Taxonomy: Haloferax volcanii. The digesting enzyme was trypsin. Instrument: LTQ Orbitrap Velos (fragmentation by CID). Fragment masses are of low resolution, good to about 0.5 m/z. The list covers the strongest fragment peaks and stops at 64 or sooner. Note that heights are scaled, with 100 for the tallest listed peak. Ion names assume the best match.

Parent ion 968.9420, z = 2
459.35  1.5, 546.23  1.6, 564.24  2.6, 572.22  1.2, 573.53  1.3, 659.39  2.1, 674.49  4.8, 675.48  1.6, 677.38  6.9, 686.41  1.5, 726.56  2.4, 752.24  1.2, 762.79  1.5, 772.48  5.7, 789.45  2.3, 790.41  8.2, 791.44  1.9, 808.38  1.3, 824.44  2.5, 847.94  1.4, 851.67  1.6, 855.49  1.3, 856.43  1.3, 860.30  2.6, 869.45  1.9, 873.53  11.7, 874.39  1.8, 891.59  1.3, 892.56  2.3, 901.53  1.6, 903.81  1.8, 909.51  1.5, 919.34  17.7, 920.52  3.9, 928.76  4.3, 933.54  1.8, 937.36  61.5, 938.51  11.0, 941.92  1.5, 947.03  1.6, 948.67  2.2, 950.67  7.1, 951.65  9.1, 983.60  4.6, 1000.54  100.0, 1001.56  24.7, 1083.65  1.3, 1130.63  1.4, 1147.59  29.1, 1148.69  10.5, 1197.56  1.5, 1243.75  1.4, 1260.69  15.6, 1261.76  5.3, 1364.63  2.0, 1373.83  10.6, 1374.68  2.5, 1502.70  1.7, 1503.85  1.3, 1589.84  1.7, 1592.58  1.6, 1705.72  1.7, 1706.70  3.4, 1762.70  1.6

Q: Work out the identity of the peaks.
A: 459.35 (y4) | 674.49 (y6 +TN) | 789.45 (y7 +D) | 1000.54 (y9 +PN) | 1147.59 (y10 +M[Oxidation]) | 1260.69 (y11 +L) | 1373.83 (y12 +I) | 564.24 (b5) | 677.38 (b6 +I) | 790.41 (b7 +L) | 937.36 (b8 +M[Oxidation]) | 1364.63 (b12) | 983.60 (y9-17) | 659.39 (b6-18) | 919.34 (b8-18) | 675.48 (y6 isotope) | 791.44 (b7 isotope) | 920.52 (b8-18 isotope) | 938.51 (b8 isotope) | 1001.56 (y9 isotope) | 1148.69 (y10 isotope) | 1261.76 (y11 isotope) | 1374.68 (y12 isotope)

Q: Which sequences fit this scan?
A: {"AEM[Oxidation]SEILM[Oxidation]PNDTNNLGR": 0.99}

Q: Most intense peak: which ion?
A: m/z 1000.54 = y9; the last 9 residues (PNDTNNLGR), charge 1+.